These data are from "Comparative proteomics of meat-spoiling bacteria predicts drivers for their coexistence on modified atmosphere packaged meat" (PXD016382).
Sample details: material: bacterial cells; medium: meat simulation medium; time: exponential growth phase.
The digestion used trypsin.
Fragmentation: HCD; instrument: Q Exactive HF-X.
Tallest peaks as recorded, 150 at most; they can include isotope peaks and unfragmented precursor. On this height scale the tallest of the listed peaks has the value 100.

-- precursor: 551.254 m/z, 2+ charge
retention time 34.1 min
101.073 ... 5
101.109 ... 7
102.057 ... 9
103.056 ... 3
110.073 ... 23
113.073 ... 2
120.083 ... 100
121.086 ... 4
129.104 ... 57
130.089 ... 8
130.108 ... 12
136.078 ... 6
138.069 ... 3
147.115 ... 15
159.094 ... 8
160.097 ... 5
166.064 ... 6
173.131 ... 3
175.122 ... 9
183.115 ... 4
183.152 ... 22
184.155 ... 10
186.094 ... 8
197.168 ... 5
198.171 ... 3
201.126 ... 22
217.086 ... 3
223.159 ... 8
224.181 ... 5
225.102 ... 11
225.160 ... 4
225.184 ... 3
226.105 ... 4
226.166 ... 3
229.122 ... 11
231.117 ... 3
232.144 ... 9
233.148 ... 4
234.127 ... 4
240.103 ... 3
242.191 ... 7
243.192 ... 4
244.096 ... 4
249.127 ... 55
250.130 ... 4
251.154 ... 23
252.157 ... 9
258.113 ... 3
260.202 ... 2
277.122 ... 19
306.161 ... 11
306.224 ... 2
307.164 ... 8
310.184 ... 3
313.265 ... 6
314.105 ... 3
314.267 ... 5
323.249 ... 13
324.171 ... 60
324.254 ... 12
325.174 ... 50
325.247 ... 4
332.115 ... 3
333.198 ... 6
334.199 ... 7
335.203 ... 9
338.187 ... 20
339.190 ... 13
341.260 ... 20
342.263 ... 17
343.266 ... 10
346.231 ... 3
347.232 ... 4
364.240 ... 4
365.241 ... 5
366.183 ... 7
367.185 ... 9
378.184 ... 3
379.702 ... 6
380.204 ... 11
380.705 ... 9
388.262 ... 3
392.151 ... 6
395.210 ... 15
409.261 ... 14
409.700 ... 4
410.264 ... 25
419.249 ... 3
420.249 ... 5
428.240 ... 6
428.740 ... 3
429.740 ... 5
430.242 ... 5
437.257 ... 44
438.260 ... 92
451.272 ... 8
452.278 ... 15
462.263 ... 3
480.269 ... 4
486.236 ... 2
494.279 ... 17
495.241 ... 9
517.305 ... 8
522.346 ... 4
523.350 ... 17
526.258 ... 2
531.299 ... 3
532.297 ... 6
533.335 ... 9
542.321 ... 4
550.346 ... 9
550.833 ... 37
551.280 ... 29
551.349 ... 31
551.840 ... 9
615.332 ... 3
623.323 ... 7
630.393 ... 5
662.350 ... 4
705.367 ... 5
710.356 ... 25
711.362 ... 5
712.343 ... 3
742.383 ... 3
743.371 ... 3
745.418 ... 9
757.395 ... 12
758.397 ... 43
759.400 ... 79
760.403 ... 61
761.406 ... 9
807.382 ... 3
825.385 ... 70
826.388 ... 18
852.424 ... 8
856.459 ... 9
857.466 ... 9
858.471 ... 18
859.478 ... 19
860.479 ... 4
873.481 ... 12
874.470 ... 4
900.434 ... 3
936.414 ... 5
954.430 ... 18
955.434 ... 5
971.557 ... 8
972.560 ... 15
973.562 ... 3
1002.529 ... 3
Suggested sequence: FEDSEVGYR
Conf.: 99%
Chemical formula: C48H68N12O18 | Monoisotopic mass: 1100.4775 Da | Matched intensity: 23% | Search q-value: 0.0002 | Source protein: Ribosome biogenesis GTPase A (ylqF, A0A1D2LWK7) | Residues: 180-188 | Residues the ladder does not order: none
Peak labels: imm(E) 102.057; imm(F) 120.083; imm(F) iso1 121.086; imm(Y) 136.078; y1 175.122; a2 249.127; a2 iso1 250.130; b2 277.122; internal EDS-H2O 314.105; internal EDS 332.115; y2 338.187; y3-NH3 378.184; b3 392.151; y3 395.210; y4 494.279; y5 623.323; y6 710.356; y6 iso1 711.362; y7-H2O 807.382; y7 825.385; y7 iso1 826.388; y8-H2O 936.414; y8 954.430; y8 iso1 955.434
Likely co-fragmented peptide: VEQDIEQIK, charge 2, m/z 551.30; its peaks: y1 147.115; b2 229.122; y2 260.202; y3 388.262; y4 517.305; y5 630.393; y6 745.418; y7 873.481; y8 1002.529